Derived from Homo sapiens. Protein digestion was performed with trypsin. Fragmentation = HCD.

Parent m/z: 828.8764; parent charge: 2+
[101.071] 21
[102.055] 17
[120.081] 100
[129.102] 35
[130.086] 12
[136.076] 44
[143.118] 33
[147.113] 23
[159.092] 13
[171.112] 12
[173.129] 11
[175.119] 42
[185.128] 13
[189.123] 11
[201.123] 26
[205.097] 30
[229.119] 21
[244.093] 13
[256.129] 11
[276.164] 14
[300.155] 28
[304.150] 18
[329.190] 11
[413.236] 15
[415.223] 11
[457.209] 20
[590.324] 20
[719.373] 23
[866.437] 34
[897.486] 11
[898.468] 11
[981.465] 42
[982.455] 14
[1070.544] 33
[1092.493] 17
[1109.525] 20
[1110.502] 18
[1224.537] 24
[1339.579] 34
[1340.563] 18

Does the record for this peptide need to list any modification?
Yes, as follows: deamidation on Q9.

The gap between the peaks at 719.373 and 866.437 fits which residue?
The gap is 147.064, which matches phenylalanine (F), residue mass 147.068.

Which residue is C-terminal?
Arginine, R.

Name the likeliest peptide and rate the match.
FGIDDQDFQ(+0.98)NSLTR - 95%

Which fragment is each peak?
immonium F at 120.081, y1 at 175.119, y8 at 981.465, y7 at 866.437, y11 at 1339.579, GI-CO internal at 143.118, b2 at 205.097, SL internal at 201.123, y10 at 1224.537, y6 at 719.373, ID internal at 229.119, immonium Q at 101.071, y9 at 1109.525, y5 at 590.324, y9-NH3 at 1092.493, y2 at 276.164, DQ internal at 244.093, GI internal at 171.112, SL-CO internal at 173.129

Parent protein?
Phosphatidylinositol 5-phosphate 4-kinase type-2 alpha (PIP4K2A, P48426), residues 105 to 118.

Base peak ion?
The peak at m/z 120.081 comes from immonium F, that is, the immonium ion of phenylalanine.